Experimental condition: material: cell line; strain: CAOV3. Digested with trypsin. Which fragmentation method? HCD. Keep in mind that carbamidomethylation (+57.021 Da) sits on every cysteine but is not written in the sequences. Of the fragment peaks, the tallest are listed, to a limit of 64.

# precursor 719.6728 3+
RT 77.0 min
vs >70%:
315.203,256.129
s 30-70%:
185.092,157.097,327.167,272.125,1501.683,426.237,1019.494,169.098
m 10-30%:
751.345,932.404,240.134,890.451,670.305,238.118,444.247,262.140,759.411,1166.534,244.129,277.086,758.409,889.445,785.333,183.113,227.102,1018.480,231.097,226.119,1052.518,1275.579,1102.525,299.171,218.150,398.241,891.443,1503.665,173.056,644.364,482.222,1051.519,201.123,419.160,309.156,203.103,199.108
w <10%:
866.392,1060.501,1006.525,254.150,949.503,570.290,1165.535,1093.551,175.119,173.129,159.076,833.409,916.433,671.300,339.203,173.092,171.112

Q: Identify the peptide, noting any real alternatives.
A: {"SPAAVTEPETNKFDSTGYDK": "99%"}

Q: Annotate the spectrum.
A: 262.140 = y2, 482.222 = y4, 670.305 = y6, 785.333 = y7, 932.404 = y8, 1060.501 = y9, 1275.579 = y11, 1501.683 = y13, 751.345 = y13²⁺, 866.392 = y15²⁺, 185.092 = b2, 256.129 = b3, 327.167 = b4, 426.237 = b5, 244.129 = y2-H2O, 238.118 = b3-H2O, 309.156 = b4-H2O, 157.097 = a2, 299.171 = a4, 398.241 = a5, 159.076 = internal-TG, 169.098 = internal-PA, 171.112 = internal-AV, 173.129 = internal-VT-CO, 183.113 = internal-VT-H2O, 199.108 = internal-EP-CO, 201.123 = internal-VT, 203.103 = internal-TE-CO, 227.102 = internal-EP, 231.097 = internal-TE, 240.134 = internal-PAA, 339.203 = internal-PAAV, 570.290 = internal-PETNK
Looks chimeric with: DGVM[Oxidation]EMNSIEPAK, charge 2, m/z 718.82; its peaks: 173.056 = b2, 218.150 = y2, 272.125 = b3, 315.203 = y3, 419.160 = b4, 444.247 = y4, 644.364 = y6, 758.409 = y7, 889.445 = y8